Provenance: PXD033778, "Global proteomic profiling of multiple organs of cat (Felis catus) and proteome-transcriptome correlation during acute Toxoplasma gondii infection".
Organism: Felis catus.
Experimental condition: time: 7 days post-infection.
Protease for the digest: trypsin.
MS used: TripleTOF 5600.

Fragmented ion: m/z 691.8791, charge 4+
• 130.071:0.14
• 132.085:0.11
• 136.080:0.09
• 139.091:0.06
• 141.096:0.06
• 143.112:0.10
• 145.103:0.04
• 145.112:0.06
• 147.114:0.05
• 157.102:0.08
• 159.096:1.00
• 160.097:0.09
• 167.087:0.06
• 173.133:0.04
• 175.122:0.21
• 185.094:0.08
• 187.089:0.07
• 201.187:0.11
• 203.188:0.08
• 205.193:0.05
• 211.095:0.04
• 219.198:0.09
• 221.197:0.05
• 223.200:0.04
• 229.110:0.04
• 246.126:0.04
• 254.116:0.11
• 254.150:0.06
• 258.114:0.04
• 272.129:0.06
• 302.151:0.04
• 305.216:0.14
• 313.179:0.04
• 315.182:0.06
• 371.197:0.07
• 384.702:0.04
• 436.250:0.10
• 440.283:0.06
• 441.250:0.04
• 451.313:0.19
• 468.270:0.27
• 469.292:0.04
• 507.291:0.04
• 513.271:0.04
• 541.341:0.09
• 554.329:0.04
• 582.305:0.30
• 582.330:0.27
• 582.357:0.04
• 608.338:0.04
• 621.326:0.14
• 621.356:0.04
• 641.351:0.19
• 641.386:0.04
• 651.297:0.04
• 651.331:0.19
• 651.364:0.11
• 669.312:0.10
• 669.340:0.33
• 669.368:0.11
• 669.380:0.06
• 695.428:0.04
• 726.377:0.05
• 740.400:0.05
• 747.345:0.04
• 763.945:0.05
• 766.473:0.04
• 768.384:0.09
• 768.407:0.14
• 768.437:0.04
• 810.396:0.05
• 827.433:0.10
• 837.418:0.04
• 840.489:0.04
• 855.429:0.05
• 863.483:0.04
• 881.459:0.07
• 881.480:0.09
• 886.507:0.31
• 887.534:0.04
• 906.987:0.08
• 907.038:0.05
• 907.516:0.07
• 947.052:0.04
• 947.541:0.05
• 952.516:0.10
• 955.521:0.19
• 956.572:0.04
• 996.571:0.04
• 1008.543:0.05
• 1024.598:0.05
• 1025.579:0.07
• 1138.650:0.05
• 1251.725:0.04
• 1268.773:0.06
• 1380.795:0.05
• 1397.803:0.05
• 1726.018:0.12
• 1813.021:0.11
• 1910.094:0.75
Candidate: (itraq8)-YNSWPSSLQELLRPTFPGVIR, 99%
Molecular formula: C121[13C]7H198N33[15N]O34; Share of listed intensity explained: 39%; Backbone bonds with an ion: 11 of 20; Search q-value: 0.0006; From protein: UDP-glucose glycoprotein glucosyltransferase 1 (UGGT1, A0ABI7YAP5); Position in protein: 470-490; Precursor neutral mass: 2763.487 Da; Residues the ladder does not order: S7-Q9, L11-R13, P14-F16, P17-I20
Ion assignments:
y17: 1910.094
b3: 669.340
y8: 886.507
b2: 582.330
b1: 468.270
y1: 175.122
b3-H2O: 651.331
a3: 641.351
y17²⁺: 955.521
y15: 1726.018
y16: 1813.021
a4: 827.433
y5: 541.341
y9-NH3: 1025.579
a1: 440.283
y11: 1268.773
internal-PGV: 254.150
y12: 1397.803
y10-NH3: 1138.650
b4: 855.429
y12-NH3: 1380.795
y9-H2O: 1024.598
y11-NH3: 1251.725
b4-H2O: 837.418
a2: 554.329
y15²⁺: 863.483
y17-NH3²⁺: 947.052